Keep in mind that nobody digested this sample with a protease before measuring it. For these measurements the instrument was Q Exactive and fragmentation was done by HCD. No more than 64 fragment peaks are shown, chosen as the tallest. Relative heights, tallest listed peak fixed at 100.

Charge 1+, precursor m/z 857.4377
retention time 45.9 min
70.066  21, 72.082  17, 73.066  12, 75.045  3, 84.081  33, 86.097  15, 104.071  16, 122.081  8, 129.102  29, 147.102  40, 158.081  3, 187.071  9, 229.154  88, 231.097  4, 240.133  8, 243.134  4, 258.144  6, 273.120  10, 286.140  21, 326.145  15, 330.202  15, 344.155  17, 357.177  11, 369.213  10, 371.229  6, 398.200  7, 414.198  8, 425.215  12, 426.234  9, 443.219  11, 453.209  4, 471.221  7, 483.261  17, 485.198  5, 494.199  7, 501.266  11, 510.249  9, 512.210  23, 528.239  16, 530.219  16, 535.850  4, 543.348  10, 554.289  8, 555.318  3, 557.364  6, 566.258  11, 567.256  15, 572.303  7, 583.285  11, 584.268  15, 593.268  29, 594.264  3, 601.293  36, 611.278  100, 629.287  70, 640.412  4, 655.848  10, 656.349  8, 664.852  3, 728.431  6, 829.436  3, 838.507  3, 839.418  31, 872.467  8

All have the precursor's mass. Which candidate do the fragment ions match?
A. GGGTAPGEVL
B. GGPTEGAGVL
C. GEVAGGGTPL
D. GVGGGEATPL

It is C, GEVAGGGTPL. Ion matches (b and y): 2 for A, 0 for B, 11 for C and 4 for D.

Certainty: 99%
Labelled peaks: y2 at 229.154, y3 at 330.202, y6 at 501.266, y7 at 572.303, b2 at 187.071, b3 at 286.140, b4 at 357.177, b5 at 414.198, b6 at 471.221, b7 at 528.239, b8 at 629.287, y4-H2O at 369.213, y5-H2O at 426.234, y6-H2O at 483.261, y7-H2O at 554.289, b6-H2O at 453.209, b8-H2O at 611.278, a3 at 258.144, a8 at 601.293, prec-H2O at 839.418, GGGT internal at 273.120, imm. P at 70.066, imm. V at 72.082, imm. L/I at 86.097